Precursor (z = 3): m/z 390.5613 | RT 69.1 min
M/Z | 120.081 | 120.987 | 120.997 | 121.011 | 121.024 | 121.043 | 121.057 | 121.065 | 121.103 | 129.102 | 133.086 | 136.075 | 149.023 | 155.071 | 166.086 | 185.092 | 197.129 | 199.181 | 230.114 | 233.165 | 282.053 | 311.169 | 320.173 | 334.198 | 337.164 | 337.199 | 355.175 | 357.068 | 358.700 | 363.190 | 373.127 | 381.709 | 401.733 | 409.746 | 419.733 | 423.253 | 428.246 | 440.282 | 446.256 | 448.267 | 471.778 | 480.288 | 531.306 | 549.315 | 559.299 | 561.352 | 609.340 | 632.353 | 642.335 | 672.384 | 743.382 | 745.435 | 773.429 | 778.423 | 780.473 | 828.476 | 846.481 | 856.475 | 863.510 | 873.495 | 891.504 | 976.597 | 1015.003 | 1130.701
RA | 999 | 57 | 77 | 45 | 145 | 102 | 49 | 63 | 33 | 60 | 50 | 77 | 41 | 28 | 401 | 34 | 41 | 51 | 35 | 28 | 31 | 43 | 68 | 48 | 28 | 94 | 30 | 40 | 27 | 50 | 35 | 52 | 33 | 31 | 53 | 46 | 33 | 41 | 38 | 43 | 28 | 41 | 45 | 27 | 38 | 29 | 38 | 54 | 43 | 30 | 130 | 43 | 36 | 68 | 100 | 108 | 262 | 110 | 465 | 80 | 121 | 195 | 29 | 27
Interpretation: RYKTTQLLF
How sure: very strong, 99%
Modifications: none
Theoretical neutral mass: 1168.6604 Da
Explained intensity: 46%
Bonds covered: 6 of 8
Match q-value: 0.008
Source protein: E3 UFM1-protein ligase 1 (UFL1, O94874)
Protein's organism: Homo sapiens
Observed mass: 1168.662 Da
Order not fixed by the main ion series: R1-Y2, T5-Q6
Fragment ions:
120.08,F immonium
136.08,Y immonium
166.09,y1
320.17,b2
446.26,b7++
448.27,b3
531.31,b4-H2O
549.32,b4
632.35,b5-H2O
778.42,b6
863.51,a7
873.50,b7-H2O
891.50,b7

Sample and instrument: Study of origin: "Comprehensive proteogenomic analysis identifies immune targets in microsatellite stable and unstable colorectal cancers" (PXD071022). Organism of origin: Homo sapiens. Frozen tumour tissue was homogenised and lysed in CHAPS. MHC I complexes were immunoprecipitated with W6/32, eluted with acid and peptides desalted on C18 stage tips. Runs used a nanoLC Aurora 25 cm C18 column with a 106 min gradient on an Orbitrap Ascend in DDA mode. Sample conditions: material: primary tumor tissue (large intestine); clinical group: colorectal adenocarcinoma; extract: HLA class I peptides (W6/32 immunoprecipitation). The spectra come from peptides that were not subjected to protease digestion. Spectra from Orbitrap Ascend.